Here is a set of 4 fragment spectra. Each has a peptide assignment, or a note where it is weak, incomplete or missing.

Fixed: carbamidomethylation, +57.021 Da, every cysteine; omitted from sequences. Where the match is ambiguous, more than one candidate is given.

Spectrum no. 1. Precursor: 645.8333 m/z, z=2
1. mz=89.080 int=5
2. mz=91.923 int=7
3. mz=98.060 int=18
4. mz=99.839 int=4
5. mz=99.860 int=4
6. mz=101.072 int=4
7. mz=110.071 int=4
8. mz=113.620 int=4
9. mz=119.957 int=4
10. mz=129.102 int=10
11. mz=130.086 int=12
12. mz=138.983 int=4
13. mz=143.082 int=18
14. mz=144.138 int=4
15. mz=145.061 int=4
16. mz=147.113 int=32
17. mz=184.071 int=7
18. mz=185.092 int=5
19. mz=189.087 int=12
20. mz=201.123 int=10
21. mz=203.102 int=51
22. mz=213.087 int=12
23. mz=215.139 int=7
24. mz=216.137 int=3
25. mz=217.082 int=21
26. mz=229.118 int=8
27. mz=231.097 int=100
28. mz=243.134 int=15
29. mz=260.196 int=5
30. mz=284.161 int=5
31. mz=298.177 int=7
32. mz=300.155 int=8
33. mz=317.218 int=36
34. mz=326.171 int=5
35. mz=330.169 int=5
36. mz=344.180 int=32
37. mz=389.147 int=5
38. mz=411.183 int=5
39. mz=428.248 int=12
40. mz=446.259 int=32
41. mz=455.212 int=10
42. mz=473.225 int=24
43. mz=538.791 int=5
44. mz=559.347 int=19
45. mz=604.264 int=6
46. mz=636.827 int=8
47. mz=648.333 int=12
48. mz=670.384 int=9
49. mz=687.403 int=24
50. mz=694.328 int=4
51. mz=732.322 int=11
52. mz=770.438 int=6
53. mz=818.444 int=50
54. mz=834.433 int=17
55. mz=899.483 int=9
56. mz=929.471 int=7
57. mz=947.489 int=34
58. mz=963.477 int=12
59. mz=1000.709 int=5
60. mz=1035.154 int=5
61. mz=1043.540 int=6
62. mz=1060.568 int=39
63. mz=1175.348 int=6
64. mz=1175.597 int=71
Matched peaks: no assignments
Plausible peptides: not identified

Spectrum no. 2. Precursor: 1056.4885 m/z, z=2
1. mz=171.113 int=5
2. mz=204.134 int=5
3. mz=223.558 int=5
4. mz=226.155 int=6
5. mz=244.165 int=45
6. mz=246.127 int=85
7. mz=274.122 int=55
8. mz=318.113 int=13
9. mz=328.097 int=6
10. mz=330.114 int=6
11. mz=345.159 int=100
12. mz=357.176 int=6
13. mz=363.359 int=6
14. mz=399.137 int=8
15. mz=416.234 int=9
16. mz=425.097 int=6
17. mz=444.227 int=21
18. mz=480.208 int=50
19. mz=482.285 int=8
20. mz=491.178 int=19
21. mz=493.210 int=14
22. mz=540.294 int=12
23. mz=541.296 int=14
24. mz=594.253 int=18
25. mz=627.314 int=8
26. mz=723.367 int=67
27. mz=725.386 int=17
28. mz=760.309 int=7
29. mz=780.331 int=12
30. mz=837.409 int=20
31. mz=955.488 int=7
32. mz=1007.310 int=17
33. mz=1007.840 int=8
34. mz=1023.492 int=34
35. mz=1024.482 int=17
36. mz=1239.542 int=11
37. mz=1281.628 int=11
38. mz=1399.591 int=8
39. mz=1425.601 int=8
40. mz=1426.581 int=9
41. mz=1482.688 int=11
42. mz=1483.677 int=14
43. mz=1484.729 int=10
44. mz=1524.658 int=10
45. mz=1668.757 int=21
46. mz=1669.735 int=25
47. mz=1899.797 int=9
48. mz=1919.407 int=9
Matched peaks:
- 244.17: y2
- 723.37: y7
- 837.41: y8
- 1023.49: y9
- 1482.69: y14
- 1668.76: y16
- 274.12: b2
- 345.16: b3
- 444.23: b4
- 226.16: y2-H2O
- 246.13: a2
- 416.23: a4
- 171.11: int. AV
- 357.18: int. AVGE
- 480.21: int. PD[Dehydrated]GID
Plausible peptides:
- CIAVGESDGSIWNPD[Dehydrated]GIDPK: less likely, 20%
- CIAVGESDGSIWNPDGID[Dehydrated]PK: less likely, 20%

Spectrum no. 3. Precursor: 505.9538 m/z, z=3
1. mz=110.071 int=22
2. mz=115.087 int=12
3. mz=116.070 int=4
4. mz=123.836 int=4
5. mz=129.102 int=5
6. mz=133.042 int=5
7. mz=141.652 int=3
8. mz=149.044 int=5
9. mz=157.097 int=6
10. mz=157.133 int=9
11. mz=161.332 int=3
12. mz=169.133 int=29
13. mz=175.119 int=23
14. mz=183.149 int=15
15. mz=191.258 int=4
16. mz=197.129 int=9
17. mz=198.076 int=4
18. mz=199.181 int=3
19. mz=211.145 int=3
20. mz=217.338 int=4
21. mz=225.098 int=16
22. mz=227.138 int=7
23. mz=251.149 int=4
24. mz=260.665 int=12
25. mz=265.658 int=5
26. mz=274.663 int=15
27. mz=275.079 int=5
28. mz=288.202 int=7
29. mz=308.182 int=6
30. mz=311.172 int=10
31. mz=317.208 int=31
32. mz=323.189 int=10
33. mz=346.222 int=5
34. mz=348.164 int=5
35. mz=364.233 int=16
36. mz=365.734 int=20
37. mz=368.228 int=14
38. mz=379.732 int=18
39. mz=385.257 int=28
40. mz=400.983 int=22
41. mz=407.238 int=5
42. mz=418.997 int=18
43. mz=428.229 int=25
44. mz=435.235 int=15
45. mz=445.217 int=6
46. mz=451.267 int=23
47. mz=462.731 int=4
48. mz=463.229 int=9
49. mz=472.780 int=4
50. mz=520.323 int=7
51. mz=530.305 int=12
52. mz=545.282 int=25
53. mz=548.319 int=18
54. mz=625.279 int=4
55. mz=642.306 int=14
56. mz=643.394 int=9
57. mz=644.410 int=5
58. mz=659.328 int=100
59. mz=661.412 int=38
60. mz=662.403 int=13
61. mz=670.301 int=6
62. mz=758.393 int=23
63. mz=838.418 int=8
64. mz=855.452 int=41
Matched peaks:
- 175.12: y1
- 288.20: y2
- 385.26: y3
- 545.28: y4
- 659.33: y5
- 758.39: y6
- 855.45: y7
- 428.23: y7^2
- 364.23: b3
- 451.27: b4
- 548.32: b5
- 274.66: b5^2
- 379.73: b7^2
- 368.23: y3-NH3
- 642.31: y5-NH3
- 838.42: y7-NH3
- 346.22: b3-H2O
- 530.31: b5-H2O
- 265.66: b5-H2O^2
- 643.39: b6-H2O
- 199.18: a2
- 520.32: a5
- 169.13: int. PV-CO
- 183.15: int. PI-CO
- 197.13: int. PV
- 211.15: int. PI
- 225.10: int. HS
- 251.15: int. LH
- 275.08: int. NC
- 311.17: int. PVN
- 435.24: int. LHSP
- 110.07: immonium H
- 133.04: immonium C(cam)
Plausible peptides:
- LLHSPIPVNCPIR: almost certain, 99%
Error: +0.3 ppm
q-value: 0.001
Protein match: Palmitoyl-protein thioesterase ABHD10, mitochondrial (ABHD10, Q9NUJ1)
Residues the ladder does not order: L1-H3

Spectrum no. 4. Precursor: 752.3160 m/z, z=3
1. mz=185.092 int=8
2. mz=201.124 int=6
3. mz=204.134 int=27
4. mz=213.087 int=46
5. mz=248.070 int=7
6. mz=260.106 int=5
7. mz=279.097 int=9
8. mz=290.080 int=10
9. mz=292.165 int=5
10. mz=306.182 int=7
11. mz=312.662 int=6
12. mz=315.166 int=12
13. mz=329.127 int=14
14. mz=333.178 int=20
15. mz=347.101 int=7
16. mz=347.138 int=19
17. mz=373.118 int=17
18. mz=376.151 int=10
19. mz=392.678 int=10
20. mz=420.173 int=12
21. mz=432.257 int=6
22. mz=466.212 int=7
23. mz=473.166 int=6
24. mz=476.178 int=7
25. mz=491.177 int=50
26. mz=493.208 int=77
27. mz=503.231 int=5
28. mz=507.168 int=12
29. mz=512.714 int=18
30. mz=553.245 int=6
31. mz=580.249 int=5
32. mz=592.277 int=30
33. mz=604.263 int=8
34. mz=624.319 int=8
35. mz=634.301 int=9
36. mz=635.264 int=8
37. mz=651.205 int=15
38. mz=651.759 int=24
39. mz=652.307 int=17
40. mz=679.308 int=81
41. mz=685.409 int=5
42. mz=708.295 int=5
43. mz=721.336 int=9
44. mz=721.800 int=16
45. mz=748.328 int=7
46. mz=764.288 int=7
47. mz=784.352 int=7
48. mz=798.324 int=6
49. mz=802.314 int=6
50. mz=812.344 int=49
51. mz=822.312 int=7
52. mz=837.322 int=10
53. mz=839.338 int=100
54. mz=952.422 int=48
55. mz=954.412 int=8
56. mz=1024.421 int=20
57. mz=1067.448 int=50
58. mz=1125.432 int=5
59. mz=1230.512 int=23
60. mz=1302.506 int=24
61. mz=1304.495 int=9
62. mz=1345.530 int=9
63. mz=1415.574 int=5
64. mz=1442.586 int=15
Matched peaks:
- 204.13: y2
- 592.28: y5
- 839.34: y7
- 420.17: y7^2
- 952.42: y8
- 1302.51: b10
- 651.76: b10^2
- 708.30: b11^2
- 347.14: y3-NH3
- 822.31: y7-NH3
- 476.18: int. SCID
Plausible peptides:
- HVSVCRNCECLSCIDCGK at M+1: about even, 60%

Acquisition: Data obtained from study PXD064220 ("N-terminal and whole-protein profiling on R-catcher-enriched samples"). Sample species: Homo sapiens. The protein sample was treated with trypsin for digestion. Mass spectrometer Q Exactive, fragmentation HCD.